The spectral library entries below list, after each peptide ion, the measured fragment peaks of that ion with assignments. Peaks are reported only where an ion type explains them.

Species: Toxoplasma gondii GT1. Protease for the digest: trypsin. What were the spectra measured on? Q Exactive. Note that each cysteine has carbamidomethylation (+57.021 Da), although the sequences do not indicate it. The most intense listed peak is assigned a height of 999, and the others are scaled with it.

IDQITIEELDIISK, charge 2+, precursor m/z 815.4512
(129.102,315) (y_1-18)
(130.086,101) (y_1-17)
(147.113,167) (y_1)
(201.123,236) (a_2)
(229.118,290) (b_2)
(234.145,218) (y_2)
(347.229,154) (y_3)
(357.176,999) (b_3)
(458.224,97) (internal-DQIT)
(460.312,185) (y_4)
(487.200,128) (internal-EELD)
(553.299,154) (b_5-18)
(575.341,148) (y_5)
(692.382,103) (y_12-18(2+))
(796.406,102) (b_7-17)
(817.466,224) (y_7)
(928.490,102) (y_8-18)
(946.508,539) (y_8)
(1059.591,380) (y_9)
(1160.637,899) (y_10)
(1273.716,244) (y_11)
Conf.: firm

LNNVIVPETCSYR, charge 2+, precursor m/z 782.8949
(136.076,58) (imm. Y)
(175.119,77) (y_1)
(186.124,72) (internal-NV-28)
(214.118,62) (internal-NV)
(228.134,242) (b_2)
(229.094,62) (internal-NN)
(325.151,48) (b_3-17)
(327.202,60) (internal-NVI)
(328.162,98) (internal-NNV)
(342.177,298) (b_3)
(413.254,118) (a_4)
(424.219,89) (b_4-17)
(441.246,223) (b_4)
(537.305,37) (b_5-17)
(554.334,58) (b_5)
(686.293,81) (y_5)
(912.388,999) (y_7)
(1011.457,512) (y_8)
(1124.542,645) (y_9)
(1223.599,89) (y_10)
(1337.657,45) (y_11)
Conf.: firm